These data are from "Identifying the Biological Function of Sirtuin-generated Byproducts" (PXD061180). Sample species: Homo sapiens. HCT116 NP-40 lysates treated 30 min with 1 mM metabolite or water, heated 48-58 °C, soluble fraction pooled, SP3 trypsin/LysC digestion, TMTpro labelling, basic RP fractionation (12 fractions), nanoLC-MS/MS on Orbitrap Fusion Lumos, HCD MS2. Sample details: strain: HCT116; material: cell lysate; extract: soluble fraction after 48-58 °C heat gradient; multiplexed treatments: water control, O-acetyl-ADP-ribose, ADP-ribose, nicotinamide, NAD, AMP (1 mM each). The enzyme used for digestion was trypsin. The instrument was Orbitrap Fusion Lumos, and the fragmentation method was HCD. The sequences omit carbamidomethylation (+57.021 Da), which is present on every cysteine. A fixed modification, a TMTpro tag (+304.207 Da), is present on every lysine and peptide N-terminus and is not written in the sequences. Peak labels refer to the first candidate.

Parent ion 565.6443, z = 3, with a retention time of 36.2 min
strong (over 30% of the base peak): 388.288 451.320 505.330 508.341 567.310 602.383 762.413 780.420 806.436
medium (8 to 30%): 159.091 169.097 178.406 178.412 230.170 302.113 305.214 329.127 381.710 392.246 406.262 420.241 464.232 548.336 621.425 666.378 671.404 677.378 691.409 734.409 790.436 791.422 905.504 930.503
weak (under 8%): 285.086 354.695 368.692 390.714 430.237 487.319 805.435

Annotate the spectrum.
| m/z | ion |
|---|---|
| 451.320 | y1 +K |
| 508.341 | y2 +G |
| 621.425 | y3 +L |
| 420.241 | b1 +D |
| 567.310 | b2 +F |
| 666.378 | b3 +V |
| 780.420 | b4 +N |
| 762.413 | b4-H2O |
| 392.246 | a1 |
| 305.214 | tag ion |

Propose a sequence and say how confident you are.
DFVNM(ox)M(ox)LGK (99%)